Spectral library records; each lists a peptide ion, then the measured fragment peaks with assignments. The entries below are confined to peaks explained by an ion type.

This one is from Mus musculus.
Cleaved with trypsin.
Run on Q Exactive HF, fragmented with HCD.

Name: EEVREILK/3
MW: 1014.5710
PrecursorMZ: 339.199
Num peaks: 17
102.055 24 a1
112.087 14 imm(R-NH3)
129.102 95 y1-H2O
130.086 71 y1-NH3
147.113 100 y1
241.082 16 b2-H2O
248.629 8 b4-H2O++
260.197 28 y2
320.710 23 y5-H2O++
329.716 74 y5++
370.247 8 y6-H2O++
379.250 34 y6++
399.233 20 int(REI)
443.767 9 y7++
496.251 21 b4-H2O
512.321 26 int(REIL)
625.293 22 b5-H2O
Confidence in the match: 0.99

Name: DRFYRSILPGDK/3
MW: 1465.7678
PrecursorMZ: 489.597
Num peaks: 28
120.081 38 imm(F)
129.102 45 y1-H2O
130.086 48 y1-NH3
136.075 4 imm(Y)
147.113 50 y1
173.128 3 int(SI-CO)
201.123 2 int(SI)
255.109 6 b2-NH3
262.139 10 y2
270.109 13 int(PGD)
319.160 3 y3
369.688 6 b5++
413.203 4 b6++
416.214 21 y4
451.254 24 y11+++
469.747 10 b7++
483.595 10 p-H2O+++
483.925 13 p-NH3+++
526.288 32 b8++
589.324 7 y10-H2O++
598.329 4 y10++
603.326 48 b10++
625.350 14 y6-NH3
652.329 6 b11-NH3++
660.839 100 b11++
808.371 7 b6-NH3
921.458 9 b7-NH3
1034.542 8 b8-NH3
Confidence in the match: 0.99